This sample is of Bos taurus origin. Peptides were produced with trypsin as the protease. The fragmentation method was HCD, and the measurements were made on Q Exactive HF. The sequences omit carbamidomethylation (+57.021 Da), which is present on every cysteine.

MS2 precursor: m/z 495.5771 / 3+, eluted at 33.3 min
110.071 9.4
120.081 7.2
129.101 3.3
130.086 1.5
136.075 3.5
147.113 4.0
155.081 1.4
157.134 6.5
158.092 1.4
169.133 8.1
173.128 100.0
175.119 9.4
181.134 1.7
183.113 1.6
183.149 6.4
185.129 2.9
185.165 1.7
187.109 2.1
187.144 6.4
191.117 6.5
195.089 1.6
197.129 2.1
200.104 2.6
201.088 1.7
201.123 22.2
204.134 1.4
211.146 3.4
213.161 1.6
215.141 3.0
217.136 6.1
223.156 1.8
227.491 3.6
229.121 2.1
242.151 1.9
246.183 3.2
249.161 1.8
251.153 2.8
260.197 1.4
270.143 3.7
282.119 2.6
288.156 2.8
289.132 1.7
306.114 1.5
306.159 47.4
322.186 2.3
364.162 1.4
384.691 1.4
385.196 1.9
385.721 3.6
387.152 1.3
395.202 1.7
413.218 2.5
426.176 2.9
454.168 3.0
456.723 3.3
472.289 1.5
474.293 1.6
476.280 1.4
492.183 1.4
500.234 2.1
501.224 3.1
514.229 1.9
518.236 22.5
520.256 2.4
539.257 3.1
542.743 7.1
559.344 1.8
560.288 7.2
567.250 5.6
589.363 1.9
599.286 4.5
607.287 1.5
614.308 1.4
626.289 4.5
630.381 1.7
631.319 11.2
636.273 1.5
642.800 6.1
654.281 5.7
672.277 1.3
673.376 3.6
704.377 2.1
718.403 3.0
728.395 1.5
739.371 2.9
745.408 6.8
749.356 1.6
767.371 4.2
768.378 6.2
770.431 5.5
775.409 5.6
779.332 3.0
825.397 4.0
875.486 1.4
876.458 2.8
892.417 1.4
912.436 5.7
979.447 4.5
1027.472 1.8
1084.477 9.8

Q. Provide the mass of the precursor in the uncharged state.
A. 1483.709 Da, the result of (m/z minus 1.00728) times 3.

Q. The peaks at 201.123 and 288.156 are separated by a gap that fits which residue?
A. Observed 87.033, residue mass 87.032, matched to serine (S).

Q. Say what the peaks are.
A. 175.119 [y1 +R]; 306.159 [y2 +M]; 518.236 [y4 +PD]; 631.319 [y5 +L]; 768.378 [y6 +H]; 384.691 [y6^2]; 825.397 [y7 +G]; 912.436 [y8 +S]; 456.723 [y8^2]; 1027.472 [y9 +D]; 514.229 [y9^2]; 1084.477 [y10 +G]; 542.743 [y10^2]; 599.286 [y11^2 +L]; 642.800 [y12^2 +S]; 201.123 [b2 +SL]; 288.156 [b3 +S]; 158.092 [y1-NH3]; 289.132 [y2-NH3]; 500.234 [y4-H2O]; 614.308 [y5-NH3]; 183.113 [b2-H2O]; 270.143 [b3-H2O]; 173.128 [a2]; 282.119 [internal SGH]; 395.202 [internal SGHL]; 110.071 [imm. H]

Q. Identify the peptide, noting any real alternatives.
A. SLSLGDSGHLPDMR
Confidence: 0.99
Alternatives: -

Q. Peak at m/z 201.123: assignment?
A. The ion at m/z 201.123 is b2, corresponding to the first 2 residues (SL), charge 1+.

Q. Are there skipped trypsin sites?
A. No site was missed.

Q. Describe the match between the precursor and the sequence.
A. A theoretical m/z of 495.5769 puts the error at +0.4 ppm.